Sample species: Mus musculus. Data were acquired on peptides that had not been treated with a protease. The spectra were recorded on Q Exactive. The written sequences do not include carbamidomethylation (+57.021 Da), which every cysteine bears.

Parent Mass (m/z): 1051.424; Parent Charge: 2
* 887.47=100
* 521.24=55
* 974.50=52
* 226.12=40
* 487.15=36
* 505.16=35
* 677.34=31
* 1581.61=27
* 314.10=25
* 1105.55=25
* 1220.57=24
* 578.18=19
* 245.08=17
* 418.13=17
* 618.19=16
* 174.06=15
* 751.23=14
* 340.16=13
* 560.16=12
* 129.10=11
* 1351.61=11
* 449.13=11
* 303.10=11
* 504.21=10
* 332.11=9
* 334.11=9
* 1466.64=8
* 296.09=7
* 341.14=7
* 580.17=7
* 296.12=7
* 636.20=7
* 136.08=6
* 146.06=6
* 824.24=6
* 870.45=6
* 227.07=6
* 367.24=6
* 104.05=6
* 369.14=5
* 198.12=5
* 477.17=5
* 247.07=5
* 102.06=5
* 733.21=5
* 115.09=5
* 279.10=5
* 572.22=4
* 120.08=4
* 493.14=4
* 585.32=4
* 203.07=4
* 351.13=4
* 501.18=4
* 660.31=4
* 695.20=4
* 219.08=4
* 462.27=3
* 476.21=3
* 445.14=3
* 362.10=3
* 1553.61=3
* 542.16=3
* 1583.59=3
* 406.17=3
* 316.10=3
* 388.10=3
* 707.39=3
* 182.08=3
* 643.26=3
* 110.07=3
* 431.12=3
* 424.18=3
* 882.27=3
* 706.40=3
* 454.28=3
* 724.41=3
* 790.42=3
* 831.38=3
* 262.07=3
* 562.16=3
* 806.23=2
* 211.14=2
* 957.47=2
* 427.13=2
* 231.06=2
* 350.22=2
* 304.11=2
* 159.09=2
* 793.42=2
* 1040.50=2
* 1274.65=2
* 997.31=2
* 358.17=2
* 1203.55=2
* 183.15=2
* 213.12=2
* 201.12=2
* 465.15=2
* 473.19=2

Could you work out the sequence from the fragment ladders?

With m/z 1051.424 and charge 2+, the precursor has a neutral mass of 2100.833 Da.

y ions read from the C-terminal end; the starting point is water plus a proton (19.018):
y1 182.08: +163.06 = Y
y2 296.12: +114.04 = N
y3 424.18: +128.06 = Q
y4 521.24: +97.06 = P
y5 677.34: +156.10 = R
y6 790.42: +113.08 = L/I
y7 887.47: +97.05 = P
y8 974.50: +87.03 = S
y9 1105.55: +131.05 = M
y10 1220.57: +115.02 = D
y11 1351.61: +131.04 = M
y12 1466.64: +115.03 = D
Step from the final y ion to the whole peptide (MH+): 635.20 = a gap, left open

b fragments, read from the N-terminus, starting with one proton (1.007):
b1 174.06: +173.05 = M with the terminal +42.01
b2 303.10: +129.04 = E
b3 418.13: +115.03 = D
b4 505.16: +87.03 = S
b5 636.20: +131.04 = M
b6 751.23: +115.03 = D
b7 882.27: +131.04 = M
b 1581.61: +699.34 = a gap, left open

[Acetyl]-MEDSMDMDMSPLRPQNY matches; calculated mass 2100.826 Da. The masses do not tell L from I, so that choice is not read from the ladders.

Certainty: 99%
Peak identities: 102.06 imm. E | 104.05 imm. M | 136.08 imm. Y | 146.06 a1 | 174.06 b1 | 182.08 y1 | 183.15 int(PL-CO) | 198.12 int(PQ-CO) | 203.07 int(DS) | 211.14 int(PL) | 219.08 int(SM) | 226.12 int(PQ) | 227.07 int(ED-H2O) | 245.08 int(ED) | 247.07 int(MD) | 279.10 y2-NH3 | 296.12 y2 | 303.10 b2 | 314.10 int(EDS-H2O) | 316.10 int(DSM-H2O) | 332.11 int(EDS) | 334.11 int(DSM) | 340.16 int(PQN) | 362.10 int(DMD) | 367.24 int(PLR) | 406.17 y3-H2O | 418.13 b3 | 424.18 y3 | 449.13 int(DSMD) | 454.28 int(SPLR) | 465.15 int(SMDM) | 477.17 a4 | 487.15 b4-H2O | 493.14 int(MDMD) | 504.21 y4-NH3 | 505.16 b4 | 521.24 y4 | 618.19 b5-H2O | 636.20 b5 | 660.31 y5-NH3 | 677.34 y5 | 706.40 int(PLRPQN) | 733.21 b6-H2O | 751.23 b6 | 790.42 y6 | 870.45 y7-NH3 | 882.27 b7 | 887.47 y7 | 957.47 y8-NH3 | 974.50 y8 | 1105.55 y9 | 1203.55 y10-NH3 | 1220.57 y10 | 1351.61 y11 | 1466.64 y12 | 1553.61 a13 | 1581.61 b13